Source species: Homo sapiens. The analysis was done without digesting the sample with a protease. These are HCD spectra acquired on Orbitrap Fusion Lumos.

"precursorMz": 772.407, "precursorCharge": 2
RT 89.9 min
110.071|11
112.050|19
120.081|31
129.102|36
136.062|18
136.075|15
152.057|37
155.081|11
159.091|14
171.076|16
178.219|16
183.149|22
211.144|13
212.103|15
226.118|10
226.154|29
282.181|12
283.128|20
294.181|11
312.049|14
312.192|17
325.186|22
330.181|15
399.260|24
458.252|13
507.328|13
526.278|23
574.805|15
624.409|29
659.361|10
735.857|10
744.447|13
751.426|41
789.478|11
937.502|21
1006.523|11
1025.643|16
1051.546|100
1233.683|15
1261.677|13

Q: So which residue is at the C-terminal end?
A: Tyrosine (Y)

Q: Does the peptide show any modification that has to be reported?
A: The answer is no.

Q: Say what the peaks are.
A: b9 (1051.55), b7 (751.43), imm F (120.08), b9 2+ (526.28), NPI internal (325.19), b8 (937.50), y2 (283.13), PIT internal (312.19), imm Y (136.08), a11 (1233.68), b10 2+ (574.81), imm W (159.09), b4 (458.25), b11 (1261.68), PPV internal (294.18)

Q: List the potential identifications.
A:
1. RGPFPPVWNPITY | 0.99

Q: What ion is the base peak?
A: What appears at m/z 1051.546 is b9, namely the first 9 residues (RGPFPPVWN), charge 1+.

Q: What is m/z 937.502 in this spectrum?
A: The peak at m/z 937.502 belongs to b8, i.e. the first 8 residues (RGPFPPVW), charge 1+.

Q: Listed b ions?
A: b4, b7, b8, b9, b10 and b11.